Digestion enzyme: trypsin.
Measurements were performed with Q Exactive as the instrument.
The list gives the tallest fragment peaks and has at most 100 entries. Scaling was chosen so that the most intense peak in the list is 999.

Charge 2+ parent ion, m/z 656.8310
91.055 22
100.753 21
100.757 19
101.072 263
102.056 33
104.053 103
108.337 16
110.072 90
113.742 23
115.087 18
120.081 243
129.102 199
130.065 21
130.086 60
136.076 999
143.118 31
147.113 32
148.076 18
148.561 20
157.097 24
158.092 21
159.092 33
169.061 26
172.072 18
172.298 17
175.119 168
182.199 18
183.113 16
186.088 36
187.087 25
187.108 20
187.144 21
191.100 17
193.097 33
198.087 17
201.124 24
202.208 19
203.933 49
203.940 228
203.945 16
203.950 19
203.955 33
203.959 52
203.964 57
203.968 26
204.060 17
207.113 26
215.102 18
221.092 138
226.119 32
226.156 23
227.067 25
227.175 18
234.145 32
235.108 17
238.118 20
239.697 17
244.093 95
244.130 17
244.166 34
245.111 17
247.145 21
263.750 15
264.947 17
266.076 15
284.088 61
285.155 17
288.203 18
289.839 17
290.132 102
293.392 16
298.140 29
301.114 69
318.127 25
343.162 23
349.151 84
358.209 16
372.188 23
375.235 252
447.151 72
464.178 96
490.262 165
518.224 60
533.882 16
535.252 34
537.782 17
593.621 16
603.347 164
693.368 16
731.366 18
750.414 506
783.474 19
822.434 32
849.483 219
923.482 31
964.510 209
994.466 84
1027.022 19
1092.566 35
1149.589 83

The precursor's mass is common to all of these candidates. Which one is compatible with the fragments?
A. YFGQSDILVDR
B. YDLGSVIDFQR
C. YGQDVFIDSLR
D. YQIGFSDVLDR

C, namely YGQDVFIDSLR. Series b and y, matched ions: 2 for A, 2 for B, 13 for C and 2 for D.

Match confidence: firm
Fragment ions: 136.076 is immonium Y; 750.414 is y6; 101.072 is immonium Q; 375.235 is y3; 120.081 is immonium F; 849.483 is y7; 964.510 is y8; 175.119 is y1; 490.262 is y4; 603.347 is y5; 221.092 is b2; 464.178 is b4; 244.093 is QD internal; 349.151 is b3; 1149.589 is y10; 447.151 is b4-NH3; 301.114 is GQD internal; 186.088 is GQ internal; 1092.566 is y9; 193.097 is a2; 201.124 is SL internal; 343.162 is QDV internal; 158.092 is y1-NH3; 247.145 is VF internal; 187.108 is DV-CO internal; 288.203 is y2; 215.102 is DV internal; 537.782 is y9-H2O^2+; 183.113 is SL-H2O internal; 358.209 is y3-NH3